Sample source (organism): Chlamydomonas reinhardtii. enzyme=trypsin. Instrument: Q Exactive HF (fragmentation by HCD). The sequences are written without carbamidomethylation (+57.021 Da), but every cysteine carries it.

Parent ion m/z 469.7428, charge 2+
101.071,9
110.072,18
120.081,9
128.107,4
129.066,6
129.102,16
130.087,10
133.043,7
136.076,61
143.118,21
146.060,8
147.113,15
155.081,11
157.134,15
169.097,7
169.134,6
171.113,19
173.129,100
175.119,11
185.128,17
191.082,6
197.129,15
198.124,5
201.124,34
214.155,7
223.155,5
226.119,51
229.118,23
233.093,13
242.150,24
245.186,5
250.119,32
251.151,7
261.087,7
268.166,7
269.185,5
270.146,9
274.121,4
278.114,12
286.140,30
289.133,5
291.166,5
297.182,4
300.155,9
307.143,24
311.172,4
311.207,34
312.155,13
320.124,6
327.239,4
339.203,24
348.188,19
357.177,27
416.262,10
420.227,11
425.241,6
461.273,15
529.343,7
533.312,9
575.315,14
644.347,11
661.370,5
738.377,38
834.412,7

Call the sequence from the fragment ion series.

From precursor m/z 469.7428 and charge 2+, the neutral mass comes to 937.471 Da.

Start at 19.018 (water plus a proton) and follow the y series from the C-terminus:
y1 147.113: +128.095 = K
y2 307.143: +160.030 = C(+57.02)
y3 420.227: +113.084 = L/I
y4 533.312: +113.085 = L/I
y5 661.370: +128.058 = Q
Step from the last y ion to MH+: 277.11 = perhaps N + Y (order unknown)

Reading, N- to C-terminus: [277.11]QLLCK (unresolved stretches are given as masses). Mass does not tell L from I, so L stands for either.

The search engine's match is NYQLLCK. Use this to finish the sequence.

Gap 277.11 -> NY (277.106)
The whole peptide comes to 937.469 Da, against 937.471 measured.

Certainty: 0.99
Ion assignments:
101.071  Q immonium
129.102  y1-H2O
130.087  y1-NH3
133.043  C(cam) immonium
136.076  Y immonium
147.113  y1
250.119  a2
261.087  b2-NH3
278.114  b2
289.133  y2-H2O
307.143  y2
420.227  y3
533.312  y4
644.347  y5-NH3
661.370  y5